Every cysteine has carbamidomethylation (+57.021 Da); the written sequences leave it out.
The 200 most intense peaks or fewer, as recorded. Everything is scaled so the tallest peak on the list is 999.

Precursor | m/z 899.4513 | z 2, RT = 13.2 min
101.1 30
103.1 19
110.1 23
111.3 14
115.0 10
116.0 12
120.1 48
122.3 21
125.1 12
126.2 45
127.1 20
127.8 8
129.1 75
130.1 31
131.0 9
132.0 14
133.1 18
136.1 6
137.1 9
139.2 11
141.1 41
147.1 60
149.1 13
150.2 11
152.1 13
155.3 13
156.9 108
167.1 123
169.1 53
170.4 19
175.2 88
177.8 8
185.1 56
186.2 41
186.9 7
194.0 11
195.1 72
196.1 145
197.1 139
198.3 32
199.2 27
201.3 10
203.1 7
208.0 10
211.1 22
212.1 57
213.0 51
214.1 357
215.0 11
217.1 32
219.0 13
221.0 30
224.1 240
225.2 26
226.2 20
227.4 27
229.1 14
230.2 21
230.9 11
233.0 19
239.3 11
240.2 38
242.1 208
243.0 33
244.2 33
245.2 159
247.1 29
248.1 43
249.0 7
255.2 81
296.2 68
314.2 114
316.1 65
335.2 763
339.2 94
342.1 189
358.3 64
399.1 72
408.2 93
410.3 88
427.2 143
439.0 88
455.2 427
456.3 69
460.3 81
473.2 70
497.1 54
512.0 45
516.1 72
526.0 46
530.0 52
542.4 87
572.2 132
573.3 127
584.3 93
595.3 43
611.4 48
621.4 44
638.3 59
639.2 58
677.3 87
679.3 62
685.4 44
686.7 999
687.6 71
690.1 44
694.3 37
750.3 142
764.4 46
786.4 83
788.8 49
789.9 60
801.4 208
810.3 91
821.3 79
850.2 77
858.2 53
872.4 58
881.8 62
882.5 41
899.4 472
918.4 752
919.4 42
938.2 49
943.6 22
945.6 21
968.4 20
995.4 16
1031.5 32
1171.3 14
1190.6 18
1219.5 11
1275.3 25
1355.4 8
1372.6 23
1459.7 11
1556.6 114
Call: QLPSPPFLPAAGTADCR 0.99
PTMs: only the fixed ones
Chemical formula: C79H124N22O24S
Precursor mass error: +0.1 ppm
Intensity explained: 39%
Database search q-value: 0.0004
Residues whose order the peaks leave open: Q1-L2, P6-L8, G12-D15
Fragment assignments: 175.2 is y1, 335.2 is y2, 679.3 is y6, 821.3 is y8, 918.4 is y9, 638.3 is y12^2, 1372.6 is y13, 686.7 is y13^2, 1556.6 is y15, 242.1 is b2, 339.2 is b3, 224.1 is b2-H2O, 408.2 is b4-H2O, 101.1 is a1, 214.1 is a2, 750.3 is b7-NH3 or y7, 120.1 is imm F, 919.4 is y9 isotope

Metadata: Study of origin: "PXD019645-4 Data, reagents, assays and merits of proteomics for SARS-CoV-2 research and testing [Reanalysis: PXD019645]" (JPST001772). The digesting enzyme was trypsin. The instrument was Orbitrap Fusion Lumos. Fragment masses are of low resolution, good to about 0.5 m/z.